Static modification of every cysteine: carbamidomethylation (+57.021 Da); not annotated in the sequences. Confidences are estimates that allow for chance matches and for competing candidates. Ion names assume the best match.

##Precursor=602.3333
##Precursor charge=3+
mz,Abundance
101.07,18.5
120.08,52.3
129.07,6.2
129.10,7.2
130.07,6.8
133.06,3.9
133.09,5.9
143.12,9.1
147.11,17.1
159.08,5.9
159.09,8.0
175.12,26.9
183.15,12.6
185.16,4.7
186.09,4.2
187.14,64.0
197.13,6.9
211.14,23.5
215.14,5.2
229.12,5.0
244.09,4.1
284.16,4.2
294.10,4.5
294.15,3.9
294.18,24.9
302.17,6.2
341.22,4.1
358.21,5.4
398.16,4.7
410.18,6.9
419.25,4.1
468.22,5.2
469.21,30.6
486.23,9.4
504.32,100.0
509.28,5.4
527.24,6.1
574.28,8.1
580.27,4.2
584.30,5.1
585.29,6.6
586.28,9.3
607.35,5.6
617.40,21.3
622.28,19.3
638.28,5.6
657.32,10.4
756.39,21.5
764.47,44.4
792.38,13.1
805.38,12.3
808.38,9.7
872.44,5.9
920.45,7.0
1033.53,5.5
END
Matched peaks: {"y4": 504.32, "a2": 187.14, "Imm-F": 120.08, "y6": 764.47, "y2": 294.18, "int LP": 211.14, "y5": 617.40, "Imm-Q": 101.07, "y1": 147.11, "int LP-CO": 183.15, "b5": 586.28, "y1-H2O": 129.10, "b2-H2O": 197.13, "int FLP": 358.21, "b2": 215.14, "int LD": 229.12, "int QD": 244.09}
Putative IDs:
- TIQDQLDNLFLPLFK, 99%
Mods: none
Elemental formula: C85H133N19O24
Calculated mass: 1803.9771 Da
Protein: AMP deaminase (Tb09.211.1320, Q38E23)
Organism: Trypanosoma brucei
Neutral mass: 1803.978 Da
Order taken from the database: T1-I2, Q3-Q5, L6-L9, P12-L13

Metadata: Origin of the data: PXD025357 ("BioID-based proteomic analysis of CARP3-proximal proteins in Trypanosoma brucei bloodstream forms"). Sample from Trypanosoma brucei. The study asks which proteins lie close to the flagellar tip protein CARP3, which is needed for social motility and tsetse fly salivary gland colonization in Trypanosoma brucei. Sample conditions: material: cells; time: bloodstream form. Proteins were digested with trypsin. MS instrument: Q Exactive. Multiply charged fragments may be listed at their singly charged m/z, since the data were charge-deconvoluted.